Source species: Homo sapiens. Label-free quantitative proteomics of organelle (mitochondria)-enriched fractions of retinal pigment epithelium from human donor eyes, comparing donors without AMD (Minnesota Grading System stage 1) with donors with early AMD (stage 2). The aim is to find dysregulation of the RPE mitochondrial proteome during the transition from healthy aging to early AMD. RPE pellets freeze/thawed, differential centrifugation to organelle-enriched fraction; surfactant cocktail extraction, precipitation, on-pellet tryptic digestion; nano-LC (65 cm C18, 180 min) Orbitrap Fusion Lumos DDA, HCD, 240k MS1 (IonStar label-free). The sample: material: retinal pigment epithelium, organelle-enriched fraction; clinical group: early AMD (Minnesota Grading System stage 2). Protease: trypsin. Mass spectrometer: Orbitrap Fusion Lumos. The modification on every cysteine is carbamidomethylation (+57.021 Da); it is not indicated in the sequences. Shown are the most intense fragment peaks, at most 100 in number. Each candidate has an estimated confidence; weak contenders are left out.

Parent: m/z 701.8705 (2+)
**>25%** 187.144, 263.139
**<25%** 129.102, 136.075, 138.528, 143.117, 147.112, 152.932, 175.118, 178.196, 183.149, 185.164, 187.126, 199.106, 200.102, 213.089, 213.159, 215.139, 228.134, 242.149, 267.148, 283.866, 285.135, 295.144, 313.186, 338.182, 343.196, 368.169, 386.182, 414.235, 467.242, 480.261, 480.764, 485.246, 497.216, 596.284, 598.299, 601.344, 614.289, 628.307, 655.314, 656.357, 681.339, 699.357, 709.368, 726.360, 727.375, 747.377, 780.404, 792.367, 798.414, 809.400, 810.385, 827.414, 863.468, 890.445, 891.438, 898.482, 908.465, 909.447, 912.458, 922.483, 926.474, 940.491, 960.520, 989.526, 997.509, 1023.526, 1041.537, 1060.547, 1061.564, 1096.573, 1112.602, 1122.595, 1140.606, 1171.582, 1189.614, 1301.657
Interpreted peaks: 263.139 y2 | 747.377 y6 | 1060.547 y9 | 215.139 b2 | 343.196 b3 | 414.235 b4 | 656.357 b6 | 940.491 b8 | 1041.537 b9 | 1140.606 b10 | 1171.582 y10-NH3 | 922.483 b8-H2O | 1023.526 b9-H2O | 1122.595 b10-H2O | 187.144 a2 | 200.102 int(QA) | 242.149 int(LQ) | 285.135 int(FH) | 313.186 int(LQA) | 338.182 int(HTV) | 368.169 int(FHT-H2O) | 386.182 int(FHT)
Suggested sequence: TLQALEFHTVPF
Confidence: 0.99
Next best: none in contention
Formula: C67H99N15O18
Precursor mass error: -2.0 ppm
Cleavages seen: 7 of 11
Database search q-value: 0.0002
Species: Homo sapiens
Precursor neutral mass: 1401.726 Da
Specificity: one end was not made by the enzyme